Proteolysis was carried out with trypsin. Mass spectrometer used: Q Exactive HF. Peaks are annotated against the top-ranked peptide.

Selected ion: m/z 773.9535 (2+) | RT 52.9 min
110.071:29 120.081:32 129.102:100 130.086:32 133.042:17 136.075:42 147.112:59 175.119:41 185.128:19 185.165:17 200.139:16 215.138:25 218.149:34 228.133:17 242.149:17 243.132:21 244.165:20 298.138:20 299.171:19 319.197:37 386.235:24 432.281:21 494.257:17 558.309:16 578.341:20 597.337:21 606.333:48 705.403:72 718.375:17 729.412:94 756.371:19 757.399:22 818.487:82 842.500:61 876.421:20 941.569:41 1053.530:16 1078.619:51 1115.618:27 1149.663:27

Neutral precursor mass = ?
Mass (neutral) 1545.892 Da, computed as (m/z − 1.00728) × 2.

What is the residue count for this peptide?
Residue count: 15.

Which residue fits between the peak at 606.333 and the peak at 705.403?
Measured gap 99.070 versus residue mass 99.068: a match to valine (V).

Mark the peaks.
110.071 = imm(H); 129.102 = a2; 130.086 = y1-NH3; 147.112 = y1; 200.139 = y2-H2O; 215.138 = internal-LT; 218.149 = y2; 242.149 = internal-LQ; 243.132 = internal-EL; 298.138 = internal-PAE; 299.171 = internal-GLQ; 319.197 = y3; 432.281 = y4; 558.309 = b11++; 578.341 = a6; 606.333 = b6; 705.403 = b7; 729.412 = y7; 818.487 = b8; 842.500 = y8; 941.569 = y9; 1078.619 = y10; 1115.618 = b11; 1149.663 = y11

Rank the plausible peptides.
VGLQAHVIPAELTAK [99%]